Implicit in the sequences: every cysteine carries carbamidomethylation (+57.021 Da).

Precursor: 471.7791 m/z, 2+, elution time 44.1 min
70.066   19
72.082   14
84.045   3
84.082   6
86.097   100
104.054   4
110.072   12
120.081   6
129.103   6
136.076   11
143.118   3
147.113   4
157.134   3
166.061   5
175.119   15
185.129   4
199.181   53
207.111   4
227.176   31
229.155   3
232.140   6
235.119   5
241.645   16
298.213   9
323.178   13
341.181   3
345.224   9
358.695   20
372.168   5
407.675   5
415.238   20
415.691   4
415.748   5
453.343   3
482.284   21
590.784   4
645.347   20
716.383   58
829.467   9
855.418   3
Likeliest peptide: LLAYHLGR, 0.99
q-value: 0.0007; Precursor neutral mass: 941.544 Da
What each peak is: {"86.097": "Imm-L/I", "110.072": "Imm-H", "136.076": "Imm-Y", "157.134": "internal LA-28", "175.119": "y1", "185.129": "internal LA", "199.181": "a2", "227.176": "b2", "232.140": "y2", "241.645": "y4^2", "298.213": "b3", "323.178": "y5^2", "345.224": "y3", "358.695": "y6^2", "372.168": "internal AYH", "415.238": "y7^2", "482.284": "y4", "645.347": "y5", "716.383": "y6", "829.467": "y7"}

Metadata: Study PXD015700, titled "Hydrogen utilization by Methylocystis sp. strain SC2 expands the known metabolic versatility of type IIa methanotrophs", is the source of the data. The material is from Methylocystis hydrogenophila. The sample: strain: SC2; material: cells. Digestion: trypsin. The instrument in this experiment was Q Exactive.